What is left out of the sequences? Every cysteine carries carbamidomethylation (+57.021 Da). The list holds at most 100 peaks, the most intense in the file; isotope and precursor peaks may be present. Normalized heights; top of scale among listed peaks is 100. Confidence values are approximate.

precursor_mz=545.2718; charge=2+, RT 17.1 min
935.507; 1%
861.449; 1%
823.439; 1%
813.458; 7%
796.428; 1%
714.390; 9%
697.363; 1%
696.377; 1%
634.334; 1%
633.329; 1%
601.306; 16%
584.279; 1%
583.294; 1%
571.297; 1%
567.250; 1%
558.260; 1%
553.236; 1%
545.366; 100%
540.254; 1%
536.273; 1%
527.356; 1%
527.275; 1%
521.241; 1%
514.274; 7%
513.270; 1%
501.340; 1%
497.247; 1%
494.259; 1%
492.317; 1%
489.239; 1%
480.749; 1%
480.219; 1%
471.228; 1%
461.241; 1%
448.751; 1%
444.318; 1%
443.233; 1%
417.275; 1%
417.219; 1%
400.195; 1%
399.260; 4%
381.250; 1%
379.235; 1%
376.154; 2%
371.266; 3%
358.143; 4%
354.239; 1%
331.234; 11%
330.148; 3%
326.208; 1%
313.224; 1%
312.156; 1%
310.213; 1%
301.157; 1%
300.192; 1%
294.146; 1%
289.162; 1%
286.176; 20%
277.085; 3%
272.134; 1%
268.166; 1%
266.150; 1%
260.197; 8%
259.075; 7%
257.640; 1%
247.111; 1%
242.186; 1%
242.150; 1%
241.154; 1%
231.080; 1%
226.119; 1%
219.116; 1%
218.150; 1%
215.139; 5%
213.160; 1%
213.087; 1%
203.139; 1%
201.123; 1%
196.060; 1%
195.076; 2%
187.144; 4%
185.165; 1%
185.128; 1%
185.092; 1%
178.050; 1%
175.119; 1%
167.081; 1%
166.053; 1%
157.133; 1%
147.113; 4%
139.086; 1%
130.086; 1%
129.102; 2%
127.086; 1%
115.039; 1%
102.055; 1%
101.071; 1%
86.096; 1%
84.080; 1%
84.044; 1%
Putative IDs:
* EM[Oxidation]VISPQNR (99%)
Calculated monoisotopic mass: 1088.5284 Da
Precursor error: +0.6 ppm
Cleavages seen: 8 of 8
Protein match: ATP-dependent zinc metalloprotease FTSH 12 (KIW84_044279, A0A9D4XHG0)
Protein positions: 841-849
Taxon: Pisum sativum
Neutral mass: 1088.529 Da
Annotation: 601.31 y5 | 714.39 y6 | 259.08 b2-H2O | 813.46 y7 | 514.27 y4 | 358.14 b3-H2O | 277.09 b2 | 376.15 b3 | 213.09 b2-CH4SO | 167.08 internal-SP-H2O | 86.10 immonium L/I | 497.25 y4-NH3 | 175.12 y1 | 584.28 y5-NH3 | 185.17 internal-VI-CO | 185.09 internal-SP | 558.26 b5-H2O | 84.04 immonium E-H2O | 201.12 internal-IS | 257.64 y4^2+ | 312.16 b3-CH4SO | 471.23 b4-H2O | 289.16 y2 | 583.29 y5-H2O | 219.12 internal-M[Oxidation]V-CO | 300.19 internal-VIS | 513.27 precursor-CH4SO^2+ | 102.06 a1 | 247.11 internal-M[Oxidation]V | 417.22 y3 | 301.16 y5^2+ | 213.16 internal-VI | 226.12 internal-PQ | 696.38 y6-H2O | 448.75 y8-CH4SO^2+ | 796.43 y7-NH3 | 697.36 y6-NH3 | 461.24 a4 | 400.20 y3-NH3 | 272.13 y2-NH3 | 489.24 b4 | 101.07 immonium Q | 480.75 y8^2+

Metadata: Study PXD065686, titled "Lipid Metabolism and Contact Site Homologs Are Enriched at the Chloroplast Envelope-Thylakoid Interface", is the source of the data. Sample from Lathyrus oleraceus. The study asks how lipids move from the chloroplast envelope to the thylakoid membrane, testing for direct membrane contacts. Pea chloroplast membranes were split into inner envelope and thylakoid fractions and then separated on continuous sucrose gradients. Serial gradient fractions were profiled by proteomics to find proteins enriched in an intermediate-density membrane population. Proteolysis: trypsin. MS used: Orbitrap Eclipse.